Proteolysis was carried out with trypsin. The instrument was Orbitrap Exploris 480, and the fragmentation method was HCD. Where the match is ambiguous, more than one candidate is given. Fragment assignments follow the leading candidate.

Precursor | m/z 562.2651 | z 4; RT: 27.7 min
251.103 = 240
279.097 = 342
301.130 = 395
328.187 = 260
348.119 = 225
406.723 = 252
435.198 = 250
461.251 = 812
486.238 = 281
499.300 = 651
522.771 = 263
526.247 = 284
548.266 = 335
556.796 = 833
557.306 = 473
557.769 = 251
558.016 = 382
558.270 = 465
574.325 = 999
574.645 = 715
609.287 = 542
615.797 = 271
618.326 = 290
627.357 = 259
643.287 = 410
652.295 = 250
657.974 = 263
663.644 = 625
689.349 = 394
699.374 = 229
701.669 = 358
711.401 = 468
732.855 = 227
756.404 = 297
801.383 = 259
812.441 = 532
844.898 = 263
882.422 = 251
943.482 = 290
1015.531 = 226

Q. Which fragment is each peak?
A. 461.25 = y4 | 574.33 = y5 | 711.40 = y6 | 812.44 = y7 | 406.72 = y7²⁺ | 943.48 = y8 | 522.77 = y9²⁺ | 615.80 = y11²⁺ | 732.86 = y13²⁺ | 801.38 = y14²⁺ | 844.90 = y15²⁺ | 609.29 = y16³⁺ | 663.64 = y17³⁺ | 558.27 = b5 | 435.20 = b8²⁺ | 652.30 = b12²⁺ | 557.31 = y5-NH3 | 643.29 = b12-H2O²⁺ | 557.77 = prec-H2O⁴⁺ | 558.02 = prec-NH3⁴⁺ | 301.13 = internal-YH

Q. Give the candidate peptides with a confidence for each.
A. GSIYHSHSFDATMTHIAGWK, 99%

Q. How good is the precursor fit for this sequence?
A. Referenced to the computed m/z of 562.2666, the error is -2.7 ppm.

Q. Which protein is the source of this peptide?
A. 3-methyl-2-oxobutanoate dehydrogenase (BHS09_22600, A0AAE6KTN0), residues 117 to 136; number of other genes with the same peptide: 2.